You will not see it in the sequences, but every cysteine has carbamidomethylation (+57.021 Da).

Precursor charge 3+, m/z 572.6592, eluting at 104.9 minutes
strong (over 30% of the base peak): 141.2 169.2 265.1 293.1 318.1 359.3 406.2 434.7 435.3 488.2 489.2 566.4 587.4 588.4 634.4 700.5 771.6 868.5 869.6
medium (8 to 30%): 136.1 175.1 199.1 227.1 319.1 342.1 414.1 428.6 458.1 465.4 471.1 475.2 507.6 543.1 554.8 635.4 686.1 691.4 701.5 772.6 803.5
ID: YEIIDITPALVEALR
ID confidence: 0.99
Also possible: none found
PTMs: none; Formula: C79H130N18O24; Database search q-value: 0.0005; Measured neutral mass: 1714.956 Da; Order not fixed by the main ion series: Y1-E2, I4-D5, I6-T7, P8-A9, A13-L14
Ion assignments:
136.1 → imm Y
175.1 → y1
265.1 → a2
293.1 → b2
359.3 → y3
406.2 → b3
434.7 → y8²⁺
488.2 → y4
489.2 → y4 isotope
587.4 → y5
588.4 → y5 isotope
634.4 → b5
635.4 → b5 isotope
700.5 → y6
701.5 → y6 isotope
771.6 → b14²⁺ or y7
868.5 → y8
869.6 → y8 isotope

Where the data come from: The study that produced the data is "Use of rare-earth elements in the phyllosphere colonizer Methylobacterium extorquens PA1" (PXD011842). Sample from Methylorubrum extorquens PA1. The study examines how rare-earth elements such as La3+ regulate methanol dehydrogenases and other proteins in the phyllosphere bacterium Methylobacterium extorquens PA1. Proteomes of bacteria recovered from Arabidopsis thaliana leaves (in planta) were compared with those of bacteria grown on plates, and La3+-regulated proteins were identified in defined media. Sample conditions: strain: PA1; material: bacterial cells. The protein sample was treated with trypsin for digestion. Measured on Orbitrap Fusion (HCD). Fragment tolerance: 0.5 m/z.